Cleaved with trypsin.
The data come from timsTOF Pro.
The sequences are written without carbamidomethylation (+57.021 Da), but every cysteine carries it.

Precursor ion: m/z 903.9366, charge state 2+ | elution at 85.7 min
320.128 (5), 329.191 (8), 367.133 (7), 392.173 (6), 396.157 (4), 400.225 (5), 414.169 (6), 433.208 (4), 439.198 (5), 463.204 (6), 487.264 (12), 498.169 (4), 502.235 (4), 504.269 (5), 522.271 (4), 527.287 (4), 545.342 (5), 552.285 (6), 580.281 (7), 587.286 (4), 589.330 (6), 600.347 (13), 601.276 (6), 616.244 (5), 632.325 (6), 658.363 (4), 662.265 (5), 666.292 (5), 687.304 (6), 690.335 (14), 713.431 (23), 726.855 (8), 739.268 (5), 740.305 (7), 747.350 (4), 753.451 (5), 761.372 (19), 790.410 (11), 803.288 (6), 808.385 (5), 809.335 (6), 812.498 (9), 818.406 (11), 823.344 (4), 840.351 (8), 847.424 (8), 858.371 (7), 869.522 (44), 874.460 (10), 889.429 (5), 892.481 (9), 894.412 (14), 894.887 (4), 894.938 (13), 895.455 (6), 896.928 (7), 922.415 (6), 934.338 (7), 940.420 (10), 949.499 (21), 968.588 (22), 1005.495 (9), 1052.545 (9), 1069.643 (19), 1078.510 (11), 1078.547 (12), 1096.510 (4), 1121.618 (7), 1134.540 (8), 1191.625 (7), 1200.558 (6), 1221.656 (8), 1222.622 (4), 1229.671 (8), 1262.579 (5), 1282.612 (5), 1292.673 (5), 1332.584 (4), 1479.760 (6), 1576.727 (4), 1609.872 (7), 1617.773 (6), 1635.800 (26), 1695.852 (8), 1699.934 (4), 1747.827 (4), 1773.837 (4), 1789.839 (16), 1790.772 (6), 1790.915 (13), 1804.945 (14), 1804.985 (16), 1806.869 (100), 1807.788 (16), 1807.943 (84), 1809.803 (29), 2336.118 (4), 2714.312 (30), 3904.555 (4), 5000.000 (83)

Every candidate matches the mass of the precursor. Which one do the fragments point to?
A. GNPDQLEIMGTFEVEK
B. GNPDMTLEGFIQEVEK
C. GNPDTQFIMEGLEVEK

Candidate B. b and y ions matched to peaks: 3 for A, 11 for B and 3 for C.

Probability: 99%
Peak identities: b5-NH3 (498.169) | y4 (504.269) | b6 (616.244) | y5 (632.325) | y13-NH3^2 (761.372) | y14^2 (818.406) | b8-H2O (840.351) | b8 (858.371) | y7-H2O (874.460) | y7 (892.481) | p-H2O^2 (894.938) | y8 (949.499) | y9 (1078.547) | y10 (1191.625) | y11 (1292.673) | y14-H2O (1617.773) | y14 (1635.800) | p (1806.869)